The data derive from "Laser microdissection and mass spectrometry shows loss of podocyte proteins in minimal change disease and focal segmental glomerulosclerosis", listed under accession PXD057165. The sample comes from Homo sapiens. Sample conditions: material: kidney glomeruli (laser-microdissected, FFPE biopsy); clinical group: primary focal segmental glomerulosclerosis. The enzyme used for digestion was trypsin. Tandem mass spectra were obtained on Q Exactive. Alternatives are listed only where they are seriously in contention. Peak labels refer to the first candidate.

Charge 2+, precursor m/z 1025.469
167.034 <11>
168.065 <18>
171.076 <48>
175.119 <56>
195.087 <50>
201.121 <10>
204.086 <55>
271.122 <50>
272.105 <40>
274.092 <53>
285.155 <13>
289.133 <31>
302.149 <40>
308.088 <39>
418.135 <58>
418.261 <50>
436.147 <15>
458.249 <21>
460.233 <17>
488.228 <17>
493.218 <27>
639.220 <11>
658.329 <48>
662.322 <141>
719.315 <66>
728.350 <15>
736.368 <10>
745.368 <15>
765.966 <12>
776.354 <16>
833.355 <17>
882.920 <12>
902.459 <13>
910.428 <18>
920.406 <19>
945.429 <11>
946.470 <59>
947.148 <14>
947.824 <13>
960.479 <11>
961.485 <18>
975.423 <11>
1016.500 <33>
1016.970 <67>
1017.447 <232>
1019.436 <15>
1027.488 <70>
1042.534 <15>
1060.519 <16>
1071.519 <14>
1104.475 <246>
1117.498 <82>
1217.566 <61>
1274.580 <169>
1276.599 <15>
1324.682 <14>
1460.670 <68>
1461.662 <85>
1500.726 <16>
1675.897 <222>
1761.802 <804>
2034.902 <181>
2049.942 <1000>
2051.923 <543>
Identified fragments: y1 at 175.119, y4 at 493.218, y6 at 719.315, y7 at 833.355, y9 at 1017.447, y10 at 1104.475, y12 at 1274.580, y13 at 1460.670, y16 at 1761.802, b2 at 289.133, b6 at 776.354, b8 at 946.470, b11 at 1217.566, b2-H2O at 271.122, b2-NH3 at 272.105, internal PGF at 302.149, internal PGFW at 488.228, y13 iso1 at 1461.662
Proposed sequence: C(cam)KPGFWGLSPSNPEGC(cam)TR
How sure: 99%
Molecular formula: C88H132N26O27S2; Intensity explained: 40%; Bonds covered: 9 of 17; Source protein: Laminin subunit alpha-5 (LAMA5, O15230); Location: 758-775; Precursor neutral mass: 2048.923 Da